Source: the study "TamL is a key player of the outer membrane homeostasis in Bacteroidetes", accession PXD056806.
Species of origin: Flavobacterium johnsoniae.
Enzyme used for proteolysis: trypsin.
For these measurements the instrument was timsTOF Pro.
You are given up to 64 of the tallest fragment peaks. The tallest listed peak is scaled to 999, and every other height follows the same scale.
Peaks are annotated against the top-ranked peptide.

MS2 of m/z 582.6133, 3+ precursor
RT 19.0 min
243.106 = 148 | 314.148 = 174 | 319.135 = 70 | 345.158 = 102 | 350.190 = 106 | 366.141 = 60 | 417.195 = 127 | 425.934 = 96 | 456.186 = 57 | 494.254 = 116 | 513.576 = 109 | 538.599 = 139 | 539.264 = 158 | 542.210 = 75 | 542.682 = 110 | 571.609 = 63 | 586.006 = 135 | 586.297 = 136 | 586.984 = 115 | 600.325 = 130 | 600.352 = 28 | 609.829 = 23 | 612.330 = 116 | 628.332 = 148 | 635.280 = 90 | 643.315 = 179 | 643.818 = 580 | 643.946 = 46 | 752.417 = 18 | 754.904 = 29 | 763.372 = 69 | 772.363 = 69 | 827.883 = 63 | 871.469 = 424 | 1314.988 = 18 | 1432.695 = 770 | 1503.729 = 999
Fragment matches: 628.33 [y5] | 871.47 [y7] | 586.30 [y10++] | 643.32 [y11++] | 1432.70 [y12] | 1503.73 [y13] | 243.11 [b3] | 314.15 [b4]
Assignment: GGQAFNGQDSRPENIR
Reliability: highly likely
Chemical formula: C71H112N26O26
Calculated monoisotopic mass: 1744.8241 Da
Precursor mass error: -3.5 ppm
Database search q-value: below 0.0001
Residues the ladder does not order: G1-Q3, G7-D9, S10-R11, P12-R16